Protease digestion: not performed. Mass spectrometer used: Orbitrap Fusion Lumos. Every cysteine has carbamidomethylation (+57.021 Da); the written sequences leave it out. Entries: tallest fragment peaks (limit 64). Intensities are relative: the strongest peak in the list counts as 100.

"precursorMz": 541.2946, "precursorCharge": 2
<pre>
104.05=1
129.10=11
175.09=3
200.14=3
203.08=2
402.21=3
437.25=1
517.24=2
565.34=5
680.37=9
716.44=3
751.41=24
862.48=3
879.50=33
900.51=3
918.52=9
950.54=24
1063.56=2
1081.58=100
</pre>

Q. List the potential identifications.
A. MAKADKVRY, secure, 99%

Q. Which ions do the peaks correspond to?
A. 104.05 immonium M; 175.09 a(2); 200.14 int. AK; 203.08 b(2); 402.21 b(4); 437.25 y(3); 517.24 b(5); 565.34 y(4); 680.37 y(5); 751.41 y(6); 862.48 y(7)-NH3; 879.50 y(7); 900.51 b(8); 950.54 y(8); 1081.58 p

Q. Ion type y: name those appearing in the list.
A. y3, y4, y5, y6, y7 and y8.